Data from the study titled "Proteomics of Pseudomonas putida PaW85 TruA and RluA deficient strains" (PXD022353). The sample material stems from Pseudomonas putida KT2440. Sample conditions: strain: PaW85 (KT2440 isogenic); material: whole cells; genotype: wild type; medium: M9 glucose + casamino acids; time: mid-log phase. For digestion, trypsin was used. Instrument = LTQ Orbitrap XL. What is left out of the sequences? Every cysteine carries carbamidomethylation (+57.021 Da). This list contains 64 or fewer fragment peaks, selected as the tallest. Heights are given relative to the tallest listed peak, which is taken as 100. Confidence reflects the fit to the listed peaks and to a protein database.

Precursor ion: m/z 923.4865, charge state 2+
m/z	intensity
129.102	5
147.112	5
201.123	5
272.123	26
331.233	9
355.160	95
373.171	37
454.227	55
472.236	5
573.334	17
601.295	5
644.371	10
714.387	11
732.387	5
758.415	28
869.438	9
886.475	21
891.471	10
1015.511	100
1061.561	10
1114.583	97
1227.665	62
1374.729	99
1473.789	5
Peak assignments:
m/z 1015.511: y9
m/z 1374.729: y12
m/z 1114.583: y10
m/z 355.160: b4-H2O
m/z 1227.665: y11
m/z 454.227: b5-H2O
m/z 373.171: b4
m/z 758.415: y7
m/z 272.123: b3
m/z 886.475: y8
m/z 573.334: y5
m/z 714.387: b7-H2O
m/z 644.371: y6
m/z 331.233: y3
m/z 869.438: y8-NH3
m/z 601.295: b6-H2O
m/z 147.112: y1
m/z 201.123: internal-VT
m/z 129.102: y1-H2O
m/z 1473.789: y13
m/z 732.387: b7
m/z 472.236: b5
Rank 1: DGVTVFLVEQNANQALK
How sure: very strong, 99%
Modifications: none
Mass error: -2.6 ppm
Explained intensity: 97%
Backbone bonds with an ion: 12 of 16
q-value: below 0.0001
Protein's organism: Pseudomonas putida
Measured neutral mass: 1844.958 Da
Order not fixed by the main ion series: D1-V3, N13-Q14, A15-L16